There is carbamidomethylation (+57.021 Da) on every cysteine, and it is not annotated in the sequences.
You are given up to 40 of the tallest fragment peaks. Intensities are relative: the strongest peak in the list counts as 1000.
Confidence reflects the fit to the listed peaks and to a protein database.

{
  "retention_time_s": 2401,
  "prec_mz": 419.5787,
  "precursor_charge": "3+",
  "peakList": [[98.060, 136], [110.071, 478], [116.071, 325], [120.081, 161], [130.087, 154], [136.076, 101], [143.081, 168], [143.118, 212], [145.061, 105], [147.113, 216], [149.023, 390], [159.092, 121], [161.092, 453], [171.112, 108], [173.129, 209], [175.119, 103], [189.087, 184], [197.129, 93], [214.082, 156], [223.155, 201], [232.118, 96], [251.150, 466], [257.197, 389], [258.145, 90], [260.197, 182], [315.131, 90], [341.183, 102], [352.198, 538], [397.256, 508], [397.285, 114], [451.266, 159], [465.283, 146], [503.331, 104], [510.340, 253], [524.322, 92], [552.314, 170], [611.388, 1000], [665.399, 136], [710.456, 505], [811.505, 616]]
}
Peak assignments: y1 +K = 147.113, y2 +I = 260.197, y3 +H = 397.256, y4 +L = 510.340, y5 +T = 611.388, y6 +V = 710.456, y7 +T = 811.505, b2 +TS = 189.087, y1-NH3 = 130.087, b4-H2O = 315.131, a2 = 161.092, int(GL-CO) = 143.118, int(SG) = 145.061, int(GL) = 171.112, int(LH-CO) = 223.155, int(LH) = 251.150, int(SGL) = 258.145, int(TLH) = 352.198, int(VTLH) = 451.266, int(TLHI) = 465.283, immonium H = 110.071
Rank 1: TSSGLTVTLHIK
Confidence: high, 99%
Mods: none
Molecular formula: C55H97N15O18
Precursor mass error: +0.5 ppm
Share of listed intensity explained: 68%
Cleavages seen: 8 of 11
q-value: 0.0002
Organism: Schistosoma mansoni
Neutral mass: 1255.714 Da

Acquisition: The sample was sourced from Schistosoma mansoni. Sample conditions: material: esophageal fragment; time: adult, 45 days after mouse infection. The digest was prepared with trypsin.